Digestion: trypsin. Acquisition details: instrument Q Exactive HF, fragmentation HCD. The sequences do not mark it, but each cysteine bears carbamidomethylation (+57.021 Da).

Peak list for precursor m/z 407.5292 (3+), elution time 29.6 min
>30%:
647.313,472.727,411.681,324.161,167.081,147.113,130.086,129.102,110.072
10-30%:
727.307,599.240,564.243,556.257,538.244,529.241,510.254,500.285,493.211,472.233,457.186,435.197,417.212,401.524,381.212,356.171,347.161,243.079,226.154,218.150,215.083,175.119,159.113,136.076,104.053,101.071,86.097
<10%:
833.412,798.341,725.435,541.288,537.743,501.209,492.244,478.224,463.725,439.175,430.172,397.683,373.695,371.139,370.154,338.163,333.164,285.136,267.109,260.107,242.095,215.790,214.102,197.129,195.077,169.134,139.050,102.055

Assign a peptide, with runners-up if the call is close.
- QMQSVHEYAK | 99%

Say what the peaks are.
101.071,a1
102.055,Imm-E
104.053,Imm-M
110.072,Imm-H
129.102,y1-H2O
130.086,y1-NH3
136.076,Imm-Y
147.113,y1
218.150,y2
242.095,b2-H2O
243.079,b2-NH3
260.107,b2
267.109,internal-HE
324.161,y5++
347.161,b6-H2O++
356.171,b6++
370.154,b3-H2O
371.139,b3-NH3
373.695,y6++
381.212,y3
401.524,prec-H2O+++
411.681,b7-H2O++
417.212,y7++
430.172,internal-HEY
457.186,b4-H2O
472.233,y8-H2O++
472.727,y8-NH3++
492.244,y4-H2O
493.211,b8-H2O++
501.209,internal-HEYA
510.254,y4
529.241,internal-VHEY
537.743,b9++
538.244,y9-NH3++
556.257,b5-H2O
647.313,y5
833.412,y7

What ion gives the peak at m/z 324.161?
m/z 324.161 represents y5++, namely the last 5 residues (HEYAK), charge 2+.

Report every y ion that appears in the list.
y1, y2, y3, y4, y5, y6 and y7.

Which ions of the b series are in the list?
b2, b6 and b9.